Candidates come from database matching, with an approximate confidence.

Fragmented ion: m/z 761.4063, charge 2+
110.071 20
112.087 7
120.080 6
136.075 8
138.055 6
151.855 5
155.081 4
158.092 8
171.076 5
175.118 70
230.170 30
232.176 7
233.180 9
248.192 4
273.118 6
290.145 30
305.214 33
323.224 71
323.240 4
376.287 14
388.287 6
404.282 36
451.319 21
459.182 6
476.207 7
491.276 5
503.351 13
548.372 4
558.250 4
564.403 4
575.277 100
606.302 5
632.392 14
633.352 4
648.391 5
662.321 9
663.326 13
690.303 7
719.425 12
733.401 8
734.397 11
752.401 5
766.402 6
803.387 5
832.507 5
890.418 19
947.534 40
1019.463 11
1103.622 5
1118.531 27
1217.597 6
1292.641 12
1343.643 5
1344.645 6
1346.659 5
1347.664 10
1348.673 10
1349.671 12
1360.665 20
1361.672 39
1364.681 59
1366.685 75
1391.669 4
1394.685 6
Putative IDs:
1) (+304.21)-VVESLDVGQ(+0.98)DR (prob. 0.99)
Formula: C58[13C]7H109N15[15N]2O24
Precursor error: -1.7 ppm
Share of listed intensity explained: 47%
Backbone bonds with an ion: 10 of 10
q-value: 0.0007
Protein's organism: Homo sapiens
Order taken from the database: none
Annotation:
* 175.118 = y1 +R
* 290.145 = y2 +D
* 476.207 = y4 +GQ(+0.98)
* 575.277 = y5 +V
* 690.303 = y6 +D
* 803.387 = y7 +L
* 890.418 = y8 +S
* 1019.463 = y9 +E
* 1118.531 = y10 +V
* 404.282 = b1 +(+304.21)-V
* 503.351 = b2 +V
* 632.392 = b3 +E
* 719.425 = b4 +S
* 832.507 = b5 +L
* 947.534 = b6 +D
* 1103.622 = b8 +VG
* 158.092 = y1-NH3
* 273.118 = y2-NH3
* 459.182 = y4-NH3
* 558.250 = y5-NH3
* 376.287 = a1
* 752.401 = precursor-H2O++
* 112.087 = R-NH3 immonium
* 305.214 = tag ion

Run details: The sample under study is from Homo sapiens. Cleaved with trypsin. Instrument: Orbitrap Exploris 480; fragmentation: HCD.